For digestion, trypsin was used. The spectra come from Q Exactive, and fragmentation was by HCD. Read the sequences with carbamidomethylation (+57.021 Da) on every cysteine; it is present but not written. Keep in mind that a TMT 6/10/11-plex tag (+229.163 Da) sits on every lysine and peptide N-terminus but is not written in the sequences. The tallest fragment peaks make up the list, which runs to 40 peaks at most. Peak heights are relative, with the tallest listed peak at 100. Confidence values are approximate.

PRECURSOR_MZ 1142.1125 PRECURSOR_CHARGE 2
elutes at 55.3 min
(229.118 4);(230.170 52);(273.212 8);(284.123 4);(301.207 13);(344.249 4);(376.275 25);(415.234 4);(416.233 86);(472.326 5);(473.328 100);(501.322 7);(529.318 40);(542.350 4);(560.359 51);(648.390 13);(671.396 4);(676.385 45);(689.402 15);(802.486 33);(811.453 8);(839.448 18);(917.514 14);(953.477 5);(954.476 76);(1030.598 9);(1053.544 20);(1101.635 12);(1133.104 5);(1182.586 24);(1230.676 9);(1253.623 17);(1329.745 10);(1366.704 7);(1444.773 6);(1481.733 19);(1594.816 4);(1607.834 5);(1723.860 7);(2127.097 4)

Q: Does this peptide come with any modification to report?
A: Negative.

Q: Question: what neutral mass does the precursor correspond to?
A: Neutral mass = 2 × (m/z − 1.00728) = 2282.210 Da.

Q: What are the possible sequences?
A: ADLFYDVEALDLESPK
How sure: 0.99

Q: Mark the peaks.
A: 376.275 is y1, 473.328 is y2, 560.359 is y3, 689.402 is y4, 802.486 is y5, 917.514 is y6, 1030.598 is y7, 1101.635 is y8, 1230.676 is y9, 1329.745 is y10, 1444.773 is y11, 1607.834 is y12, 301.207 is b1, 416.233 is b2, 529.318 is b3, 676.385 is b4, 839.448 is b5, 954.476 is b6, 1053.544 is b7, 1182.586 is b8, 1253.623 is b9, 1366.704 is b10, 1481.733 is b11, 1594.816 is b12, 1723.860 is b13, 542.350 is y3-H2O, 671.396 is y4-H2O, 273.212 is a1, 501.322 is a3, 648.390 is a4, 811.453 is a5, 1133.104 is precursor-H2O++, 229.118 is internal DL, 230.170 is intact tag

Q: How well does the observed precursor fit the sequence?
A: +0.7 ppm, based on a calculated m/z of 1142.1117.

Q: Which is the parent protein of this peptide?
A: Histidine-rich glycoprotein (HRG, P04196), residues 220 to 235.

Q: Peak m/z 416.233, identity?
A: That's b2 at m/z 416.233, in other words the first 2 residues (AD), charge 1+.